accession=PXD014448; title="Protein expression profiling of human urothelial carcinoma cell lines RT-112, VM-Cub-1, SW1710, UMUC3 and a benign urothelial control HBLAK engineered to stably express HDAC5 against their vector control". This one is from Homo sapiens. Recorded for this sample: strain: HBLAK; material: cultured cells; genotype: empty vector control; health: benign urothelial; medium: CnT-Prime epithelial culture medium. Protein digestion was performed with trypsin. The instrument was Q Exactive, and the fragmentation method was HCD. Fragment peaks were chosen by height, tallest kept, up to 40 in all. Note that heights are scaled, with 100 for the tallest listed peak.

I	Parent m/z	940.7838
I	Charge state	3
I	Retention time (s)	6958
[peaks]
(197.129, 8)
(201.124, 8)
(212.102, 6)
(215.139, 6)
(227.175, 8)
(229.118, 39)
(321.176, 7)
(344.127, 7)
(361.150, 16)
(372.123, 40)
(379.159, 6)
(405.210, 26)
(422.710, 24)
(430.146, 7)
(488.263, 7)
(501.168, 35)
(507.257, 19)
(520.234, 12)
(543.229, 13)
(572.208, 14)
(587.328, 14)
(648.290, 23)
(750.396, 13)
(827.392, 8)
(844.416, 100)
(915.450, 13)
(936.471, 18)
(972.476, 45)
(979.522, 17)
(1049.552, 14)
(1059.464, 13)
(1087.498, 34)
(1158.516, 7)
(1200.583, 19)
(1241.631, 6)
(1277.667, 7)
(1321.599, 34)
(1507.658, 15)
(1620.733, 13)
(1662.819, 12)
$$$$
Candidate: C[Pyro-carbamidomethyl]EVEAPGPVHVYWLLDGAPVQDTER - favoured
Observed mass: 2819.330 Da
Fragment assignments:
197.129,PV internal
201.124,EV-CO internal
227.175,LL internal
229.118,EV internal
344.127,a3
372.123,b3
405.210,y3
422.710,y7++
488.263,PGPVH internal
501.168,b4
520.234,y4
572.208,b5
587.328,PGPVHV internal
648.290,y5
827.392,y7-NH3
844.416,y7
915.450,y8
972.476,y9
1059.464,b10
1087.498,y10
1158.516,b11
1200.583,y11
1321.599,b12
1507.658,b13
1620.733,b14
1662.819,y14